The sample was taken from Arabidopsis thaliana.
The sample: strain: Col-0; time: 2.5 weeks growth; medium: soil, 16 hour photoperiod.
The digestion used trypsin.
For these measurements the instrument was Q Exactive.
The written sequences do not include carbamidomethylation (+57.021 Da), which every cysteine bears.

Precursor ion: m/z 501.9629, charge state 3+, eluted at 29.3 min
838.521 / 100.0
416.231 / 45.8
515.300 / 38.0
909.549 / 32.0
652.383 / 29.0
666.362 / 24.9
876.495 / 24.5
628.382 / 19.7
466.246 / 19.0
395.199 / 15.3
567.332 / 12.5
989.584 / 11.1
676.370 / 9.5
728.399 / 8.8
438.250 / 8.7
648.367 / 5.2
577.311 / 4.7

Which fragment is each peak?
416.231 [y4], 515.300 [y5], 628.382 [y6], 838.521 [y8], 909.549 [y9], 567.332 [y11 2+], 652.383 [y13 2+], 666.362 [b7], 876.495 [b9], 989.584 [b10], 577.311 [b6-H2O]

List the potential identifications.
SIAVSHAPILVGPSR
ID confidence: 99%

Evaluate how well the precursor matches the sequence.
m/z (calc) = 501.9596; error = +6.6 ppm.